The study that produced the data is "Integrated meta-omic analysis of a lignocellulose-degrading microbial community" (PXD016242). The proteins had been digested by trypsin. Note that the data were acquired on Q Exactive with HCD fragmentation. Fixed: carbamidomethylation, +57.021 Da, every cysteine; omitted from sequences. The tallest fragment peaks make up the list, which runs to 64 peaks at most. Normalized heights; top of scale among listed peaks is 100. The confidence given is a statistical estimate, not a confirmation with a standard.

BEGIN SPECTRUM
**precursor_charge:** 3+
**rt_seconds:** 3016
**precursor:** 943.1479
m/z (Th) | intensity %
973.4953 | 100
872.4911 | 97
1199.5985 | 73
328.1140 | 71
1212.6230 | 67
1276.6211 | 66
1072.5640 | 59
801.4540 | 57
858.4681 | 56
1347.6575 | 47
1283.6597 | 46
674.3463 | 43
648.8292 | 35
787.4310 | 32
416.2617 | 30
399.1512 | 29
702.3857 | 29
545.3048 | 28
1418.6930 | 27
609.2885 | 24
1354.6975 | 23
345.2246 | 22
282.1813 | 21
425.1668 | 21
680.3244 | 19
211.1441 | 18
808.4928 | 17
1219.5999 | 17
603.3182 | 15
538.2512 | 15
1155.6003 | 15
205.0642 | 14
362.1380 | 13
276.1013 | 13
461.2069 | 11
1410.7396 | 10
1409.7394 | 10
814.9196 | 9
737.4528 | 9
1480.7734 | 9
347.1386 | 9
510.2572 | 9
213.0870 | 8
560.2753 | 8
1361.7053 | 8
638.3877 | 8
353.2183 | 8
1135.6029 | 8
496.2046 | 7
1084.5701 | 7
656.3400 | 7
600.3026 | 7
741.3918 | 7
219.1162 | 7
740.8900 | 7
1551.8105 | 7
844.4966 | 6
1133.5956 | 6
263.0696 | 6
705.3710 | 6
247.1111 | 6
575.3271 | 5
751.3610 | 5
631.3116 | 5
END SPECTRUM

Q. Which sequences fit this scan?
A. KIDM[Oxidation]VVVAPDDPLAAGM[Oxidation]VDALEEAGIR, 99%

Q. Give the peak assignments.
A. 205.0642: int. GM[Oxidation], 211.1441: int. PL, 213.0870: int. PD, 219.1162: int. M[Oxidation]V-CO, 247.1111: int. M[Oxidation]V, 263.0696: int. DM[Oxidation], 276.1013: int. AGM[Oxidation], 282.1813: int. PLA, 328.1140: int. PDD, 345.2246: y3, 347.1386: int. AAGM[Oxidation], 353.2183: int. PLAA, 362.1380: int. DM[Oxidation]V, 399.1512: int. APDD, 416.2617: y4, 425.1668: int. PDDP, 461.2069: int. DM[Oxidation]VV, 538.2512: int. PDDPL, 545.3048: y5, 600.3026: b11²⁺, 603.3182: b5, 609.2885: int. PDDPLA, 638.3877: b6-CH4SO, 648.8292: b12²⁺, 656.3400: y6-H2O, 674.3463: y6, 702.3857: b6, 705.3710: b13²⁺, 737.4528: b7-CH4SO, 740.8900: b14²⁺, 741.3918: b14²⁺+i, 787.4310: y7, 801.4540: b7, 808.4928: b8-CH4SO, 814.9196: y16²⁺, 844.4966: a8, 858.4681: y8, 872.4911: b8, 973.4953: y9, 1072.5640: y10, 1084.5701: b10, 1135.6029: b11-CH4SO, 1155.6003: y11-CH4SO, 1199.5985: b11, 1212.6230: y12-CH4SO, 1219.5999: y11, 1276.6211: y12, 1283.6597: y13-CH4SO, 1347.6575: y13, 1354.6975: y14-CH4SO, 1409.7394: b13, 1410.7396: b13+i, 1418.6930: y14, 1480.7734: b14, 1551.8105: b15

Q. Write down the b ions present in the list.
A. b5, b6, b7, b8, b10, b11, b12, b13, b14 and b15.